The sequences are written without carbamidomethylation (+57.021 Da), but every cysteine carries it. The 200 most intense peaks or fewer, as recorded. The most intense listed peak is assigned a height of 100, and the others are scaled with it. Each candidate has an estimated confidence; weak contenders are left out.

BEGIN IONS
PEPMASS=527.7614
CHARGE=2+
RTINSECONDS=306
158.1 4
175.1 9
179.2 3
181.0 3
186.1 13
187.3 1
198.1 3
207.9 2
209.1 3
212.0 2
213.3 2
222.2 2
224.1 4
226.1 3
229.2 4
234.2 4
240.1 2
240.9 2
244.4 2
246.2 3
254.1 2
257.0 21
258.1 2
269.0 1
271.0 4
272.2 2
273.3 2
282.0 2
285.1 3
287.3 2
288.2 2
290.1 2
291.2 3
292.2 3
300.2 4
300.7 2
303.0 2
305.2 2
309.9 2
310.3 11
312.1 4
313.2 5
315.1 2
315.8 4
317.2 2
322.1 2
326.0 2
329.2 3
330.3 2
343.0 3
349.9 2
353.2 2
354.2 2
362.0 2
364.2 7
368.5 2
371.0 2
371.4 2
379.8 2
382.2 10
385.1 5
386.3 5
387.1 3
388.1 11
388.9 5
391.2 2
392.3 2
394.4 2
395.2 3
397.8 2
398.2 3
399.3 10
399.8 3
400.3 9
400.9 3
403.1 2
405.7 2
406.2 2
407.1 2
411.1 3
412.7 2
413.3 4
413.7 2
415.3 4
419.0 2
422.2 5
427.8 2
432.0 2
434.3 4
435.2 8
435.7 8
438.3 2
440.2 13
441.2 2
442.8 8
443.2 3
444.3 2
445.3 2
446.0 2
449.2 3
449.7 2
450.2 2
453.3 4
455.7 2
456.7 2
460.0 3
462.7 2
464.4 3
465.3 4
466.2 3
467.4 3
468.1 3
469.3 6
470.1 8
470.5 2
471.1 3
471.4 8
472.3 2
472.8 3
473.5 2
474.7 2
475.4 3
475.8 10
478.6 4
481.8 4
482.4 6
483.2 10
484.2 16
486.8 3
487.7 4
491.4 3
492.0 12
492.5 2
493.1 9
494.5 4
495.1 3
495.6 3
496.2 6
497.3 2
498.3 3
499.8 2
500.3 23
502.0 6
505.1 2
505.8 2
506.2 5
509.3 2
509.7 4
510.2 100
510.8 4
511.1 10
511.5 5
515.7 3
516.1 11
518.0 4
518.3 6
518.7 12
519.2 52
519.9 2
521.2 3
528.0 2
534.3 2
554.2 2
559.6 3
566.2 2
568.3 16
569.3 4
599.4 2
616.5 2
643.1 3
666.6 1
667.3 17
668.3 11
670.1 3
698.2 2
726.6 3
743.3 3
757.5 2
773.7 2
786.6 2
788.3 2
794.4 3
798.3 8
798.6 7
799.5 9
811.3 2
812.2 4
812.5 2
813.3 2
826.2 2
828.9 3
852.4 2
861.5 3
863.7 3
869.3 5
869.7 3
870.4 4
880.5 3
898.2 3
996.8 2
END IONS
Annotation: y1 = 175.1 | b2 = 186.1 | b3 = 257.0 | y2 = 312.1 | b4 = 388.1 | y7^2 = 435.2 | y3 = 440.2 | y3 iso1 = 441.2 | parent-18^2 = 518.7 | y4 = 568.3 | y4 iso1 = 569.3 | y5 = 667.3 | b7 = 743.3 | b8 = 880.5
Suggested sequence: NAAMVQQHR [99%]
Modifications: none; Elemental formula: C42H71N17O13S; Share of listed intensity explained: 14%; Protein's organism: Prymnesium parvum; Observed mass: 1053.508 Da

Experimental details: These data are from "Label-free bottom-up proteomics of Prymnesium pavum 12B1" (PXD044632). Sample organism: Prymnesium parvum. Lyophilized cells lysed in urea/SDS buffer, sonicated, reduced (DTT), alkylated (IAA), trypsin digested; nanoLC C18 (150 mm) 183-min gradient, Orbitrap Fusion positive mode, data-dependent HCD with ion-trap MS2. Recorded for this sample: strain: 12B1; material: lyophilized cell pellet; extract: tryptic peptides (urea/SDS lysate). Cleavage enzyme: trypsin. These are CID spectra acquired on Orbitrap Fusion. The fragment scans are low resolution (about ±0.5 m/z).